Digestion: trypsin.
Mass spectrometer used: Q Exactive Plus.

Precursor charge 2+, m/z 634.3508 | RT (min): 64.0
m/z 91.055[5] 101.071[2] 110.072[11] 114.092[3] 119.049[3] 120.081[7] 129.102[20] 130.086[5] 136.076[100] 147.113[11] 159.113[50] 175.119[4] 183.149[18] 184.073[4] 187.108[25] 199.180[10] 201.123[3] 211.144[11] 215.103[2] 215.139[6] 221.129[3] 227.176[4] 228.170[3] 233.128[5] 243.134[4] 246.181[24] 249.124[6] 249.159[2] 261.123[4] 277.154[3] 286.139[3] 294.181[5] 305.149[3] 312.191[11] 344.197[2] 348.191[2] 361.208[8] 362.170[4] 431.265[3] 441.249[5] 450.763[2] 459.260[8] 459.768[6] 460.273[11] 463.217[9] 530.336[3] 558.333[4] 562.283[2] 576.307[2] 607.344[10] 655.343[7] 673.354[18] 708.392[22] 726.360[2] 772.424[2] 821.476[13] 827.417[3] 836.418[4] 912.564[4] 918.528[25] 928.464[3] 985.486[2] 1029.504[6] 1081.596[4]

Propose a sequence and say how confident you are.
1. SVYPLTFVDVK | 99%

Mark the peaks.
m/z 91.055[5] [?] 101.071[2] [?] 110.072[11] [?] 114.092[3] [?] 119.049[3] [?] 120.081[7] [Imm-F] 129.102[20] [y1-H2O] 130.086[5] [y1-NH3] 136.076[100] [Imm-Y] 147.113[11] [y1] 159.113[50] [a2] 175.119[4] [?] 183.149[18] [int(PL-CO)] 184.073[4] [?] 187.108[25] [b2] 199.180[10] [?] 201.123[3] [?] 211.144[11] [int(PL)] 215.103[2] [int(VD)] 215.139[6] [int(LT)] 221.129[3] [int(TF-CO)] 227.176[4] [?] 228.170[3] [y2-H2O] 233.128[5] [int(YP-CO)] 243.134[4] [?] 246.181[24] [y2] 249.124[6] [int(TF)] 249.159[2] [?] 261.123[4] [int(YP)] 277.154[3] [?] 286.139[3] [?] 294.181[5] [int(PLT-H2O)] 305.149[3] [?] 312.191[11] [int(PLT)] 344.197[2] [?] 348.191[2] [int(TFV)] 361.208[8] [y3] 362.170[4] [int(FVD)] 431.265[3] [?] 441.249[5] [?] 450.763[2] [y8-H2O++] 459.260[8] [int(PLTF)] 459.768[6] [y8++] 460.273[11] [y4] 463.217[9] [int(TFVD)] 530.336[3] [?] 558.333[4] [?] 562.283[2] [?] 576.307[2] [?] 607.344[10] [y5] 655.343[7] [?] 673.354[18] [int(PLTFVD)] 708.392[22] [y6] 726.360[2] [?] 772.424[2] [?] 821.476[13] [y7] 827.417[3] [?] 836.418[4] [?] 912.564[4] [?] 918.528[25] [y8] 928.464[3] [?] 985.486[2] [?] 1029.504[6] [?] 1081.596[4] [y9]

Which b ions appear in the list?
b2.

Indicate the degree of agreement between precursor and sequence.
The calculated m/z equals 634.3503; accordingly, the error equals +0.8 ppm.

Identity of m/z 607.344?
m/z 607.344 represents y5, namely the last 5 residues (FVDVK), charge 1+.